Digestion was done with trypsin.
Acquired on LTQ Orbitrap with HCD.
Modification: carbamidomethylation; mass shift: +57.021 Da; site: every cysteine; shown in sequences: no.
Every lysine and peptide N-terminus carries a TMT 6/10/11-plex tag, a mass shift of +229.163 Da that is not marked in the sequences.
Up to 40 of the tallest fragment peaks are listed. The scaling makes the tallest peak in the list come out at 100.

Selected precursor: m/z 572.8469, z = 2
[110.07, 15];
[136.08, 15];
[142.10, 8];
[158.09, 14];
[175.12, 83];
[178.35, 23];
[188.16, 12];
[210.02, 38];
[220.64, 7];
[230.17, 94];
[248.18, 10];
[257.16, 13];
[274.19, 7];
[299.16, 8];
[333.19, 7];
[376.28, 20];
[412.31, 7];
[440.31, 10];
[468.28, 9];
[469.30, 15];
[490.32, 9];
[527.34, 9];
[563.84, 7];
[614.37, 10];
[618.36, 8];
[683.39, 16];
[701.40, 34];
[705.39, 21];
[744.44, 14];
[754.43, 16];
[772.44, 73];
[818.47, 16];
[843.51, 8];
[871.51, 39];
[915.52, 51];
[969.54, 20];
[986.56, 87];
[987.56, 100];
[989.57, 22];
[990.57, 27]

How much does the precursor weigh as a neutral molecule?
1143.679 Da, obtained as 2 × (m/z − 1.00728).

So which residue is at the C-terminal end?
Arginine (R)

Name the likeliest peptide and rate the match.
PLSSSAVVR
Match confidence: 0.99

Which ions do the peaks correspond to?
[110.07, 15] [none];
[136.08, 15] [none];
[142.10, 8] [none];
[158.09, 14] [y1-NH3+];
[175.12, 83] [y1+];
[178.35, 23] [none];
[188.16, 12] [none];
[210.02, 38] [none];
[220.64, 7] [none];
[230.17, 94] [cleaved tag];
[248.18, 10] [none];
[257.16, 13] [y2-NH3+];
[274.19, 7] [y2+];
[299.16, 8] [none];
[333.19, 7] [none];
[376.28, 20] [none];
[412.31, 7] [a2+];
[440.31, 10] [b2+];
[468.28, 9] [none];
[469.30, 15] [none];
[490.32, 9] [none];
[527.34, 9] [b3+];
[563.84, 7] [precursor-H2O++];
[614.37, 10] [b4+];
[618.36, 8] [y6+];
[683.39, 16] [b5-H2O+];
[701.40, 34] [b5+];
[705.39, 21] [y7+];
[744.44, 14] [a6+];
[754.43, 16] [b6-H2O+];
[772.44, 73] [b6+];
[818.47, 16] [y8+];
[843.51, 8] [a7+];
[871.51, 39] [b7+];
[915.52, 51] [none];
[969.54, 20] [none];
[986.56, 87] [none];
[987.56, 100] [none];
[989.57, 22] [none];
[990.57, 27] [none]